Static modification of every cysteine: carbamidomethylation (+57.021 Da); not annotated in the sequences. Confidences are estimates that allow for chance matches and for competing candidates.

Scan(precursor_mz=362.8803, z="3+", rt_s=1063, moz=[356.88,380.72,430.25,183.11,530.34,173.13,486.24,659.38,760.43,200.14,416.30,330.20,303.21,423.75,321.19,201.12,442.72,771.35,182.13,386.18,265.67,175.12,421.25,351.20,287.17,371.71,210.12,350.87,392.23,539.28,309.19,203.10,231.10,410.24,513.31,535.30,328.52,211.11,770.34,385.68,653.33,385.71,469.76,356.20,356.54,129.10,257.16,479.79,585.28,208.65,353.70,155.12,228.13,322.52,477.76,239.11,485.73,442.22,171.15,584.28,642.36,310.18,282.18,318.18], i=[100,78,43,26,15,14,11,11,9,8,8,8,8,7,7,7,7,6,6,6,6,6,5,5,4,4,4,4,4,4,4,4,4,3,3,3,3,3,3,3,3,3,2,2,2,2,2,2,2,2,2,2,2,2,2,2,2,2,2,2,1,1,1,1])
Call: QVVTENLKR
Match confidence: near certain
Formula: C46H83N15O15
Calculated mass: 1085.6193 Da
Precursor error: -0.2 ppm
Share of listed intensity explained: 80%
Assigned peaks: 173.13 (VT-CO internal); 175.12 (y1); 183.11 (VT-H2O internal); 200.14 (a2); 201.12 (VT internal); 203.10 (TE-CO internal); 208.65 (y3²⁺); 210.12 (b2-H2O); 211.11 (b2-NH3); 228.13 (b2); 231.10 (TE internal); 257.16 (y4-NH3²⁺); 265.67 (y4²⁺); 287.17 (y7³⁺); 303.21 (y2); 309.19 (b3-H2O); 310.18 (b3-NH3); 321.19 (y5-H2O²⁺); 330.20 (y5²⁺); 356.88 (precursor-H2O³⁺); 371.71 (y6-H2O²⁺); 380.72 (y6²⁺); 410.24 (b4-H2O); 416.30 (y3); 421.25 (y7-H2O²⁺); 430.25 (y7²⁺); 479.79 (y8²⁺); 513.31 (y4-NH3); 530.34 (y4); 539.28 (b5-H2O); 642.36 (y5-NH3); 653.33 (b6-H2O); 659.38 (y5); 760.43 (y6)

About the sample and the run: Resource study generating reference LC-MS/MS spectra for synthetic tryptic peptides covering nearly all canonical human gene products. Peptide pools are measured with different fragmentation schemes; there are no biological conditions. The sample: run type: standard. Frag. method: HCD. Material: synthetic peptides.